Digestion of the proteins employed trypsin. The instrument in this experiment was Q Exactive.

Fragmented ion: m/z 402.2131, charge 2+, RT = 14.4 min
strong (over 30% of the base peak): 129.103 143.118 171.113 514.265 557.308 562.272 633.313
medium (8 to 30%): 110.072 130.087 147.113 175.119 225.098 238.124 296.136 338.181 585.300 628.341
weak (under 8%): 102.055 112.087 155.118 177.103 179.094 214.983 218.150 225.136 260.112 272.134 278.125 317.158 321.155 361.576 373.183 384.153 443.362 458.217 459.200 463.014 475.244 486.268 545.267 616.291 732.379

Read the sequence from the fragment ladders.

The uncharged mass of the precursor at m/z 402.2131 (2+) is 802.412 Da.

From the C-terminus, the y series, with water plus one proton (19.018) as its origin:
y1 175.119: +156.101 = R
y2 338.181: +163.062 = Y
y3 475.244: +137.063 = H
y4 562.272: +87.028 = S
y5 633.313: +71.041 = A
y6 732.379: +99.066 = V
Taking the last y ion from MH+ leaves 71.04 = A

AVASHYR, calculated mass 802.409 Da, is the peptide that was matched.

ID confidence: 99%
Interpreted peaks:
110.072 Imm-H
112.087 Imm-R-NH3
143.118 a2
171.113 b2
175.119 y1
225.098 internal-SH
278.125 internal-ASH-H2O
296.136 internal-ASH
317.158 y5++
321.155 y2-NH3
338.181 y2
458.217 y3-NH3
459.200 internal-ASHY
475.244 y3
562.272 y4
616.291 y5-NH3
633.313 y5
732.379 y6